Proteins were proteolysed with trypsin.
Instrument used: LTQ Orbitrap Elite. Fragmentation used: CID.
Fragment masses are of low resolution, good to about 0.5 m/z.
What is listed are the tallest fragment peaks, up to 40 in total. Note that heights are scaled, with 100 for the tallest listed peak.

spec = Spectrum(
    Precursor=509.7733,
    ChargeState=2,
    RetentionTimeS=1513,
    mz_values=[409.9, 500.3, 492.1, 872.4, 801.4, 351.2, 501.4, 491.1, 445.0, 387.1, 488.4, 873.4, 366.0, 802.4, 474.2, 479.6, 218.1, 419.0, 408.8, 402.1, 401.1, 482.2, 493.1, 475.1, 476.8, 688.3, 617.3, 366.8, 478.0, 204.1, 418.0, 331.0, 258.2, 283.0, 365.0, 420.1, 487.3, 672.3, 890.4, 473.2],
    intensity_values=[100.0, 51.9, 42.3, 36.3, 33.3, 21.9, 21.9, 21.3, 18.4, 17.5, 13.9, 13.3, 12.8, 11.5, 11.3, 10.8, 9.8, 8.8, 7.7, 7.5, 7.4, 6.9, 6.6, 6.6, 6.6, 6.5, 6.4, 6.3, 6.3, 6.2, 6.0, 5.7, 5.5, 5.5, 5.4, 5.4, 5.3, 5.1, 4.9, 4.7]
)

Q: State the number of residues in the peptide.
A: Length: 9 residues.

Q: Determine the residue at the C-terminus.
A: Lysine (K)

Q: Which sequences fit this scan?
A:
1) AEMREAIAK, 0.99

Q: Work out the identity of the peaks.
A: y2+ = 218.1, y4+ = 402.1, y7++ = 409.9, y8++ = 474.2, b4+ = 488.4, p-H2O++ = 500.3, b5+ = 617.3, b6+ = 688.3, b7+ = 801.4, b7+ isotope = 802.4, b8+ = 872.4, b8+ isotope = 873.4

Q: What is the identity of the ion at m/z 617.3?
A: m/z 617.3 = b5+; the first 5 residues (AEMRE), charge 1+.

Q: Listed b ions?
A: b4, b5, b6, b7 and b8.